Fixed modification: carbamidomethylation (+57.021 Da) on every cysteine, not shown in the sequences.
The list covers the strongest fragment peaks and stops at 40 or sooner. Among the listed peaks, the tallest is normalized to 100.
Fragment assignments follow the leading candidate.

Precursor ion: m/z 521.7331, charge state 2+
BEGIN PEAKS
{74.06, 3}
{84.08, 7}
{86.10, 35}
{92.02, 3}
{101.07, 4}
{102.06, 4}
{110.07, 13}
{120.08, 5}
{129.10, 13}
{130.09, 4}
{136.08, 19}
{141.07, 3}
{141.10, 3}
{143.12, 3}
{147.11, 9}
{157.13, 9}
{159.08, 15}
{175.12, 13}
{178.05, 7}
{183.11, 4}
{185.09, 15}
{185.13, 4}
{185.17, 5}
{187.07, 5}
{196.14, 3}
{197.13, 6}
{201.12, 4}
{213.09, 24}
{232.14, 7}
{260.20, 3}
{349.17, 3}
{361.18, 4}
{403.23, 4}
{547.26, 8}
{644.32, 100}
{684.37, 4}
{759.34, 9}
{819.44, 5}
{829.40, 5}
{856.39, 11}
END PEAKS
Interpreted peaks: 644.32 [y5+]; 213.09 [internal-PD]; 185.09 [internal-PD-CO]; 159.08 [a2+]; 175.12 [y1+]; 856.39 [y7+]; 759.34 [y6+]; 547.26 [y4+]; 232.14 [y2+]; 187.07 [b2+]; 102.06 [imm E]; 361.18 [y3+]
Likeliest peptide: DAPDPWEGR
Reliability: confident, 99%
Mods: none
Chemical formula: C45H63N13O16
Calculated monoisotopic mass: 1041.4516 Da
Explained intensity: 53%
Bond coverage: 7 of 8
Source protein: Uncharacterized protein (SRIMR7_01145, A0ABY3YS28)
Species: Streptomyces rimosus
Precursor neutral mass: 1041.452 Da
Residues the ladder does not order: D1-A2

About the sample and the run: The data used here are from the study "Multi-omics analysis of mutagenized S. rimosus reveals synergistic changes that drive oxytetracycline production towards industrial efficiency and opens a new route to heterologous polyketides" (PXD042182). The sample is from Streptomyces rimosus subsp. rimosus. Sample conditions: material: cells. Digested with trypsin. Run on Q Exactive HF. Note that fragments of known charge are reported as if singly charged.